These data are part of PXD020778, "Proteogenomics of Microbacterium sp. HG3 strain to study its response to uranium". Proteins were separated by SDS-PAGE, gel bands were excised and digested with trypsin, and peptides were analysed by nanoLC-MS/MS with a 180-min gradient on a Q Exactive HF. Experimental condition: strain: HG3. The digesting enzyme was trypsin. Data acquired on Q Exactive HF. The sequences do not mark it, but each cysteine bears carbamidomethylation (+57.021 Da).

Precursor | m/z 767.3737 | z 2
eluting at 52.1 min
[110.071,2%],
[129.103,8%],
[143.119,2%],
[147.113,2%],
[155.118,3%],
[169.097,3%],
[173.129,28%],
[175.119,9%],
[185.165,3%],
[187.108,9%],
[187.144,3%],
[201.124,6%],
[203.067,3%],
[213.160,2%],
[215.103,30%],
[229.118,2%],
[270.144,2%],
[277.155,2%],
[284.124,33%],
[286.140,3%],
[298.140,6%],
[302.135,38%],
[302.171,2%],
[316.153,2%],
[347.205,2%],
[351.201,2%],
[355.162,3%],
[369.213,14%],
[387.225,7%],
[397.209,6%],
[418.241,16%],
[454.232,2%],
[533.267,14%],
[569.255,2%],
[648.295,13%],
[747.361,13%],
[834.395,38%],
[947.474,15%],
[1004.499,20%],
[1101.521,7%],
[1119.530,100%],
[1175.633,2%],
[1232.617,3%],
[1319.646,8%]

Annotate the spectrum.
* 175.119 = y1
* 347.205 = y3
* 418.241 = y4
* 533.267 = y5
* 648.295 = y6
* 747.361 = y7
* 834.395 = y8
* 947.474 = y9
* 1004.499 = y10
* 1119.530 = y11
* 1232.617 = y12
* 1319.646 = y13
* 215.103 = b2
* 302.135 = b3
* 1101.521 = y11-H2O
* 284.124 = b3-H2O
* 397.209 = b4-H2O
* 569.255 = b6-H2O
* 187.108 = a2
* 173.129 = internal SI-CO
* 201.124 = internal SI
* 203.067 = internal DS
* 229.118 = internal IN[+0.9840]
* 286.140 = internal IN[+0.9840]G
* 298.140 = internal DSI-H2O
* 316.153 = internal DSI

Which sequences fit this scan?
VDSIN[+0.9840]GLSVDDAATR - 99%

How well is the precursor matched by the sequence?
The deviation from the calculated m/z of 767.3732 is +0.7 ppm.

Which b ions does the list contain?
b2 and b3.

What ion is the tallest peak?
The signal at m/z 1119.530 is annotated y11: the last 11 residues (NGLSVDDAATR), charge 1+.

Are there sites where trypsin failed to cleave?
There are none.